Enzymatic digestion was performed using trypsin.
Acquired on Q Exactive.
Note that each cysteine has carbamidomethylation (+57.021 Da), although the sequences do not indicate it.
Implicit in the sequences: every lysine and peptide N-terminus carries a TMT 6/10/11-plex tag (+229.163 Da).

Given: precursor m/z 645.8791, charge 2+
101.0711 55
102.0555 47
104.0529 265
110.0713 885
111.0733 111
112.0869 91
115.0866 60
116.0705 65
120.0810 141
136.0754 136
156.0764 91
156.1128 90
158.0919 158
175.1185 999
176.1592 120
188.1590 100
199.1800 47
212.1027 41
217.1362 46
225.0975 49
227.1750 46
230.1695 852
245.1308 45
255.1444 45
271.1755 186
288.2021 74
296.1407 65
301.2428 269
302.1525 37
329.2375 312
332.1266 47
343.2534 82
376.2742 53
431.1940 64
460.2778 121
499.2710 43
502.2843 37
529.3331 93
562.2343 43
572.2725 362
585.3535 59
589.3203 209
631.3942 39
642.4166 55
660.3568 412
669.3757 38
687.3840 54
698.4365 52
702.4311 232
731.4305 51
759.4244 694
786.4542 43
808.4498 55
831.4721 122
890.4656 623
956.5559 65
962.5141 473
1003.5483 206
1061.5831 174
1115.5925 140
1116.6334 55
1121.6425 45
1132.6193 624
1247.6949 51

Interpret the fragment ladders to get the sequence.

The precursor m/z of 645.8791 at charge 2+ translates to a neutral mass of 1289.744 Da.

Stepping through the y ions from the C-terminus, beginning from water plus a proton (19.018):
y1 175.1185: +156.1007 = R
y2 288.2021: +113.0836 = L/I
y ion 631.3942: +343.1921 = an unread stretch
y ion 702.4311: +71.0369 = A
y ion 831.4721: +129.0410 = E
y ion 962.5141: +131.0420 = M
MH+ minus the last y ion: 328.24 = V with the terminal +229.16

b ladder, starting at 1.007 for a proton, read from the N-terminus:
b1 329.2375: +328.2302 = V with the terminal +229.16
b2 460.2778: +131.0403 = M
b3 589.3203: +129.0425 = E
b4 660.3568: +71.0365 = A
b5 759.4244: +99.0676 = V
b6 890.4656: +131.0412 = M
b7 1003.5483: +113.0827 = L/I
b8 1116.6334: +113.0851 = L/I
Spacing between the final b ion and MH+ minus water: 156.11 = R

Answer: the peptide is VMEAVMILR, with calculated mass 1289.740 Da. The mass differences alone cannot distinguish L from I.

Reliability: near certain, 99%
Assigned peaks: 175.1185 = y(1)+ | 288.2021 = y(2)+ | 631.3942 = y(5)+ | 702.4311 = y(6)+ | 831.4721 = y(7)+ | 962.5141 = y(8)+ | 329.2375 = b(1)+ | 460.2778 = b(2)+ | 589.3203 = b(3)+ | 660.3568 = b(4)+ | 759.4244 = b(5)+ | 890.4656 = b(6)+ | 1003.5483 = b(7)+ | 1116.6334 = b(8)+ | 158.0919 = y(1)-NH3+ | 271.1755 = y(2)-NH3+ | 301.2428 = a(1)+ | 731.4305 = a(5)+ | 199.1800 = internal IL-CO | 217.1362 = internal MI-CO | 227.1750 = internal IL | 245.1308 = internal MI | 302.1525 = internal AVM | 332.1266 = internal MEA | 431.1940 = internal MEAV | 102.0555 = E immonium | 104.0529 = M immonium | 112.0869 = R-NH3 immonium | 230.1695 = tag ion